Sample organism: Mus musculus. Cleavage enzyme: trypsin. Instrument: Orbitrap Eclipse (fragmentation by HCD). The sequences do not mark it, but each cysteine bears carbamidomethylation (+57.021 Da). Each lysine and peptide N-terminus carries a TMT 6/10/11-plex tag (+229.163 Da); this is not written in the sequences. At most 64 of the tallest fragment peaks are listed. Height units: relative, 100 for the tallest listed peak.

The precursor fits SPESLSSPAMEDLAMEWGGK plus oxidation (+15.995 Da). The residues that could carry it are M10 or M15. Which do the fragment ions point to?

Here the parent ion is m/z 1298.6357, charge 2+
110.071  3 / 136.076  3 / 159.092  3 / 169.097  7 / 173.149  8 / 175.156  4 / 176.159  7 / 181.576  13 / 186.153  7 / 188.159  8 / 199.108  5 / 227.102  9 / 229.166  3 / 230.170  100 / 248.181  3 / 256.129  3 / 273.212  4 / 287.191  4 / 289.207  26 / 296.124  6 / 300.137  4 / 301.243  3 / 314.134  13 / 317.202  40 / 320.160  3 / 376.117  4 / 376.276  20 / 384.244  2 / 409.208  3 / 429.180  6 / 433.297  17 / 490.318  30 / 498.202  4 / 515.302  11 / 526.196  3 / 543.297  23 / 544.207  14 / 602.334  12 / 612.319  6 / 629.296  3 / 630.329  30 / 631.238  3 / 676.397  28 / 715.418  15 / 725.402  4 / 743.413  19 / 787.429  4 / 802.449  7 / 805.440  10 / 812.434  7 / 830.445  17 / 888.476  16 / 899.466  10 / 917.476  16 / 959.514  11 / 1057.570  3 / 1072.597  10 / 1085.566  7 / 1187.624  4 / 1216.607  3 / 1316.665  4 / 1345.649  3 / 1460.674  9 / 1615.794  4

SPESLSSPAMEDLAM[+15.9949]EWGGK, modified at M15. Localization to M15 is in line with b10 at 1216.607, b11 at 1345.649 and b12 at 1460.674; localization to M10 is not.

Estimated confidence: 0.99
Peaks accounted for: Imm-W 159.092, internal PA 169.097, internal PE-CO 199.108, internal PE 227.102, tag ion 230.170, internal SPA 256.129, a1 289.207, internal PES-H2O 296.124, internal PAM 300.137, internal PES 314.134, b1 317.202, internal MED 376.117, y1 376.276, internal PAME 429.180, y2 433.297, y3 490.318, a3 515.302, b3 543.297, internal PAMED 544.207, a4 602.334, b4-H2O 612.319, b4 630.329, y4 676.397, a5 715.418, b5-H2O 725.402, b5 743.413, y5-H2O 787.429, a6 802.449, y5 805.440, b6-H2O 812.434, b6 830.445, y6-CH4SO 888.476, b7-H2O 899.466, b7 917.476, y7-CH4SO 959.514, a9 1057.570, y8-CH4SO 1072.597, b9 1085.566, y9-CH4SO 1187.624, b10 1216.607, y10-CH4SO 1316.665, b11 1345.649, b12 1460.674, y13-CH4SO 1615.794